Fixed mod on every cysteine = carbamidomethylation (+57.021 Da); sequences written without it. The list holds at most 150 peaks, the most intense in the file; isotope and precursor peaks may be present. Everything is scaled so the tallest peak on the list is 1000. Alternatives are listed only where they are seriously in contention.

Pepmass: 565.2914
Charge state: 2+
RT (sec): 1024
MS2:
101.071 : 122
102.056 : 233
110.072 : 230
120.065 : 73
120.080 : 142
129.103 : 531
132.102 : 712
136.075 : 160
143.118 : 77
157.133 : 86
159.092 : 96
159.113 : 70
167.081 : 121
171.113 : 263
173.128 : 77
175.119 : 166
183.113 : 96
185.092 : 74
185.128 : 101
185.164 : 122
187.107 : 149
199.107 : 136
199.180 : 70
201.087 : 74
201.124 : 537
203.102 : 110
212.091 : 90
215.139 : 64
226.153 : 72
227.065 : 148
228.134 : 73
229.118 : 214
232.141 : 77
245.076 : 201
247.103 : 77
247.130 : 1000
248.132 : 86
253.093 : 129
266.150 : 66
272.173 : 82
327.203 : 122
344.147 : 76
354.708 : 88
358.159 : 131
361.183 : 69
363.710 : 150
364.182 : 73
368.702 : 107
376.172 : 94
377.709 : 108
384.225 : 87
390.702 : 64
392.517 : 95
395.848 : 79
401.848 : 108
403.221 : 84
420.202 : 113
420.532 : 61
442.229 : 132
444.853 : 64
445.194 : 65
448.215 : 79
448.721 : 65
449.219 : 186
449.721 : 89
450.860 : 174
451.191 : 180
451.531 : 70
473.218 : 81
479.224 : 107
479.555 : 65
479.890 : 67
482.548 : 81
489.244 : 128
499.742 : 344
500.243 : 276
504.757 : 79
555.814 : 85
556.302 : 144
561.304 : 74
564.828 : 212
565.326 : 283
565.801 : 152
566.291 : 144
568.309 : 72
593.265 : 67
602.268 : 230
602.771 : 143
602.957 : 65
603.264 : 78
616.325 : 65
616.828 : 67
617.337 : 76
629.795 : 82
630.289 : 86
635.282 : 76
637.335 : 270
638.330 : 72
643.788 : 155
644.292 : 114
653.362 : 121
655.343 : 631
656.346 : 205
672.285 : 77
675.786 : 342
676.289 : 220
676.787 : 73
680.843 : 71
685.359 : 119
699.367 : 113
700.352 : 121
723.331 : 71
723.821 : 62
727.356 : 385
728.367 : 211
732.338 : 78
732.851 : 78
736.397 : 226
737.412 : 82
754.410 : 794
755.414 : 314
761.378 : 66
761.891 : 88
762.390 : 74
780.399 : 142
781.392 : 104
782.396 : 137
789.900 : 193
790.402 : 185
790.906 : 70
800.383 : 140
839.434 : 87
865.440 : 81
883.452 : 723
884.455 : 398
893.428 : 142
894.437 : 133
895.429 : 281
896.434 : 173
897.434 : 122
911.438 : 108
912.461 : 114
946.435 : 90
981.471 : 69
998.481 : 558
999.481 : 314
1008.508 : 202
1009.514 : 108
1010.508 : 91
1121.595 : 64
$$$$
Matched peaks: 102.056 is immonium E, 132.102 is y1, 171.113 is a2, 199.107 is b2, 229.118 is y2-H2O, 247.130 is y2, 248.132 is y2 isotope, 327.203 is b3, 344.147 is int(VED), 358.159 is y3-H2O, 368.702 is b8-H2O++, 376.172 is y3, 377.709 is b8++, 384.225 is b4, 442.229 is b9++, 499.742 is b10++, 500.243 is b10++ isotope, 568.309 is b6, 637.335 is b7-H2O, 655.343 is b7, 656.346 is b7 isotope, 736.397 is b8-H2O, 754.410 is b8, 755.414 is b8 isotope, 865.440 is b9-H2O, 883.452 is b9, 884.455 is b9 isotope, 998.481 is b10, 999.481 is b10 isotope
Sequence: TPKGPSSVEDI
Confidence: secure
Other candidates: nothing close
Elemental formula: C48H80N12O19; Theoretical neutral mass: 1128.5663 Da; Mass error: +1.8 ppm; Explained intensity: 37%; Bond coverage: 8 of 10; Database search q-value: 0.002; Protein: Nucleophosmin (NPM1, P06748); Residues: 237-247; Order not fixed by the main ion series: T1-P2, P5-S6

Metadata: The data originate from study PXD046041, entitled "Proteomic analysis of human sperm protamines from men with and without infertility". Species: Homo sapiens. The study assesses protamine isoforms and post-translational modifications in human sperm to find how they differ in infertile men with reduced sperm motility or low sperm count. Sperm from fertile normozoospermic men, infertile asthenozoospermic men and infertile oligoasthenoteratozoospermic men were analysed by top-down and bottom-up LC-MS. These bottom-up runs digest gel-isolated protamine bands with trypsin, chymotrypsin or elastase. Recorded for this sample: material: sperm; extract: acid-extracted protamines, gel bands of protamine 1 and 2. Proteolytic enzyme: trypsin. Tandem mass spectra were obtained on Orbitrap Fusion Lumos.